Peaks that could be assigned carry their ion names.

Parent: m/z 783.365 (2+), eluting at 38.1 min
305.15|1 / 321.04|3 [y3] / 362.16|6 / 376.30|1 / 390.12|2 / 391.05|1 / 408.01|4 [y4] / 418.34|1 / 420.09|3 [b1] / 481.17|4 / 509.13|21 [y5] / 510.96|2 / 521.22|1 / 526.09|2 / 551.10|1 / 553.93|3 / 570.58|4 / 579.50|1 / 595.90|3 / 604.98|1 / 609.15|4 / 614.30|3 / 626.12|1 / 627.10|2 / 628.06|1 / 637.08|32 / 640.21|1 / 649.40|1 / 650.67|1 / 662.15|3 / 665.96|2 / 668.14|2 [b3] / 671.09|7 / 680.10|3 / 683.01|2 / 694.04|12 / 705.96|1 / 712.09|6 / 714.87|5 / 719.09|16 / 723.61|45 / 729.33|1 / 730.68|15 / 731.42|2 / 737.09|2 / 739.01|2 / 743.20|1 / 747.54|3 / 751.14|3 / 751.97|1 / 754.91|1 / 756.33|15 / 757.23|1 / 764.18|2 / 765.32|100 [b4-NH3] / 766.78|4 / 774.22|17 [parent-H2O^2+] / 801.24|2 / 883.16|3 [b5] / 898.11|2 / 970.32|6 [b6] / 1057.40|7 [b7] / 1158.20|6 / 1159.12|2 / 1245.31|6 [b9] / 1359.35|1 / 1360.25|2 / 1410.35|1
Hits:
1) [+304.2071]-DTFNTSSTSNST	high, 99%
Modified residues: a TMTpro tag on the N-terminus
Formula: C57[13C]7H101N15[15N]2O28
Monoisotopic mass: 1564.7177 Da
Matched intensity: 40%
Cleavage: one end was not made by the enzyme
Stretches of unproven order: T2-F3, N4-T5, N10-T12

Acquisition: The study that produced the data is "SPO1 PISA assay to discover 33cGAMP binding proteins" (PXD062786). Sample: Bacillus phage SPO1. Recorded for this sample: material: phage-infected cell lysate; extract: soluble protein after heat treatment (PISA); multiplexed conditions: buffer control, 3′3′-cGAMP 200 µM, 3′3′-cGG 200 µM; heat gradient 48–58 °C. Proteins were cut into peptides with trypsin. Instrument used: Orbitrap Eclipse. Fragmentation used: CID. Low-resolution MS/MS; allow 0.5 m/z on fragment masses.